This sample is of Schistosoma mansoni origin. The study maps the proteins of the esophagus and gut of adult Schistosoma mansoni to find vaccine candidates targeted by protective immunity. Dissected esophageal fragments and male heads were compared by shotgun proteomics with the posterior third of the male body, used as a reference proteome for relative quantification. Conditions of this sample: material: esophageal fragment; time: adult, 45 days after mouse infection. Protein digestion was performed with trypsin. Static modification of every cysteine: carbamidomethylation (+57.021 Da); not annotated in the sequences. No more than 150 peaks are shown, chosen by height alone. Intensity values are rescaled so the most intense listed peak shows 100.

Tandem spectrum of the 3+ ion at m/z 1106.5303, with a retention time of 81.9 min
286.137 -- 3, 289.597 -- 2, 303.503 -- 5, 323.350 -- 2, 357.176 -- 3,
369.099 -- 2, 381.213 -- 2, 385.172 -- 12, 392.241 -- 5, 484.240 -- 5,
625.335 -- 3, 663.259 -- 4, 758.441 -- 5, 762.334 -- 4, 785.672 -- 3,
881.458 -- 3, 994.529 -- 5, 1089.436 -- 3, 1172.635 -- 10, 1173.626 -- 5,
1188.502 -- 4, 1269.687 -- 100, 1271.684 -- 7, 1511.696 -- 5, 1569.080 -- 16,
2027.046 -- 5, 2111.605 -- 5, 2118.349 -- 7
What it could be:
#1 VFCDFGTDFVVYDPTGEVPPSVMIQQIEK - tentative, 60%
What each peak is:
758.44 y6
1172.64 y10
1269.69 y11
1089.44 b9
1188.50 b10
286.14 int(GEV)
381.21 int(VPPS)
385.17 int(PTGE)
484.24 int(PTGEV)
625.34 int(PPSVMI)